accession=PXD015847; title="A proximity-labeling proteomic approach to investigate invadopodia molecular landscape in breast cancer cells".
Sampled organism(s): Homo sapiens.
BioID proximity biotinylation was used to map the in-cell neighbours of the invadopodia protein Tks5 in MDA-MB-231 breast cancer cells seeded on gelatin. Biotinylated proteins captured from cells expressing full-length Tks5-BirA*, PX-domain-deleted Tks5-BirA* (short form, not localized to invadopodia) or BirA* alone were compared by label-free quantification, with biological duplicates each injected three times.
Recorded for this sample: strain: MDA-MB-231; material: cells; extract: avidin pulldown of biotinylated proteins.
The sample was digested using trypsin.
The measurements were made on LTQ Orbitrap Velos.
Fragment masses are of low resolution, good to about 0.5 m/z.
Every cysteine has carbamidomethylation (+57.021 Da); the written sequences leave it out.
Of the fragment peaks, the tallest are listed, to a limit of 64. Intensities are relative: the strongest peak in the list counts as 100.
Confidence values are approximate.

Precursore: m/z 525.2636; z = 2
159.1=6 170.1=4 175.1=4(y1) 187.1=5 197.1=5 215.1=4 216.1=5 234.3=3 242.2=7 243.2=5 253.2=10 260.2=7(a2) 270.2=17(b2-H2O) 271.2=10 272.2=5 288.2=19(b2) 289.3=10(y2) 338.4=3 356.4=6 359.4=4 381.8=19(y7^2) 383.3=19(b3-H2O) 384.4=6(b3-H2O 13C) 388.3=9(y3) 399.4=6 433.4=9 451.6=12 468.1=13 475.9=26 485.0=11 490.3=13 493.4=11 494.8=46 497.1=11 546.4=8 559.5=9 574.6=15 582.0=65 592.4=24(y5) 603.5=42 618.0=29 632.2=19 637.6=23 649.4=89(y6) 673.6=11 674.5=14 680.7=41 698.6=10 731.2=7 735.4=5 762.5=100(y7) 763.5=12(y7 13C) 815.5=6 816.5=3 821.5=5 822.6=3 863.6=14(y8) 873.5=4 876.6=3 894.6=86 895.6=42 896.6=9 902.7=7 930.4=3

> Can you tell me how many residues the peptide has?
It contains 9 residues.

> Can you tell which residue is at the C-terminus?
R = arginine.

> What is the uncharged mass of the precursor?
1048.513 Da, where the mass equals 2 times (m/z − 1.00728).

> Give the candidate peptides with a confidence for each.
WTLGGM[+15.9949]VNR 0.99

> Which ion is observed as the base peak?
m/z 762.5 is due to y7, that is, the last 7 residues (LGGMVNR), charge 1+.

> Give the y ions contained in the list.
y1, y2, y3, y5, y6, y7 and y8.

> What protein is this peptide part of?
SH3 and PX domain-containing protein 2A (SH3PXD2A, Q5TCZ1), residues 255 to 263.

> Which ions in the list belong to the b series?
b2.